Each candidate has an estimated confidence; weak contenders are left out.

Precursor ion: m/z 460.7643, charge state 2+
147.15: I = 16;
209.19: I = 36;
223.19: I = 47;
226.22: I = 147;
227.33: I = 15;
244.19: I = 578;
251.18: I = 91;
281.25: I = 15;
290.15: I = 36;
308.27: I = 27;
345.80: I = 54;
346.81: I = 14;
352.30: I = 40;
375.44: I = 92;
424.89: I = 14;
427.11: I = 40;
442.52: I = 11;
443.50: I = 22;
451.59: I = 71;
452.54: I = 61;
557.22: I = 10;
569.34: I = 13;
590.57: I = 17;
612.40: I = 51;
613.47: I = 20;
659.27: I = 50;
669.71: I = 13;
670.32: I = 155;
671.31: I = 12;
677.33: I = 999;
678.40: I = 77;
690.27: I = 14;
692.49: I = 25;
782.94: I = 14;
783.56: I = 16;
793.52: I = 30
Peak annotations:
- y1, 147.15
- y2, 244.19
- y6, 670.32
- b2, 251.18
- b3, 352.30
- b6, 677.33
- y2-18, 226.22
- b6-18, 659.27
- a2, 223.19
- y6 M+1, 671.31
- b6 M+1, 678.40
Peptide: HITPLDPK (very strong)
Monoisotopic mass: 919.5127 Da
Mass error: +1.4 ppm
Matched intensity: 75%
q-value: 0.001
Precursor neutral mass: 919.514 Da
Stretches of unproven order: H1-I2, P4-D6

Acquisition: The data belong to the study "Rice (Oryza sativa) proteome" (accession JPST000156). The sample under study is from Oryza sativa. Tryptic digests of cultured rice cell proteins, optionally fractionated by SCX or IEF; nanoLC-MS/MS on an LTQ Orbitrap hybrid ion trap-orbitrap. Sample details: material: undifferentiated cultured cells; extract: tryptic digest; fraction: IEF fraction 4. Enzyme: trypsin. Data were collected on LTQ Orbitrap. The fragment scans are low resolution (about ±0.5 m/z).